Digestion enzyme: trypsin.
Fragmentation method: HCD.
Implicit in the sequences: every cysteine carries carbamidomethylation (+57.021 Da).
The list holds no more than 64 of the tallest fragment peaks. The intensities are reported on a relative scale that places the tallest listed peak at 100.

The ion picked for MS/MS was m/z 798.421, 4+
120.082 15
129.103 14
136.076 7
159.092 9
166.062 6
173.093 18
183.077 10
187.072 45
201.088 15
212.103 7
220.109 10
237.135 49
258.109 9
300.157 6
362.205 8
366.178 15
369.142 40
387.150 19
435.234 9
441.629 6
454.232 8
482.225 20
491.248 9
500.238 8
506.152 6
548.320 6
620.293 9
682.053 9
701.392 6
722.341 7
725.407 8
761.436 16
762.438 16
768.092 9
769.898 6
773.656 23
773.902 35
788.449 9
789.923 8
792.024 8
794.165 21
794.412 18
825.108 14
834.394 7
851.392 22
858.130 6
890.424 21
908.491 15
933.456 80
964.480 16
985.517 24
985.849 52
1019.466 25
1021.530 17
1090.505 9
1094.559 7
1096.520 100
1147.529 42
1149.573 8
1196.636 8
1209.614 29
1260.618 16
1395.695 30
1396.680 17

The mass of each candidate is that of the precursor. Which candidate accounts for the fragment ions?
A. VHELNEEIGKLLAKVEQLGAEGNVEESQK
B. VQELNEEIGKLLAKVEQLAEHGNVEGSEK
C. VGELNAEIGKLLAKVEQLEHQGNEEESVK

A, sequence VHELNEEIGKLLAKVEQLGAEGNVEESQK. Matches (b and y ions) = 16 for A, 0 for B and 2 for C.

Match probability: 99%
Annotation:
129.103 y1-H2O
173.093 y3-NH3 2+
237.135 b2
258.109 int. GAE
300.157 int. EIG
362.205 y3
366.178 b3
491.248 y4
620.293 y5
682.053 b18 3+
722.341 b6
773.656 y28 4+
773.902 y28 4+ iso1
794.165 parent-NH3 4+
794.412 parent-NH3 4+ iso1
851.392 b7
890.424 y8
964.480 b8
985.517 y27 3+
985.849 y27 3+ iso1
1019.466 y9
1021.530 y19 2+
1090.505 y10
1147.529 y11
1260.618 y12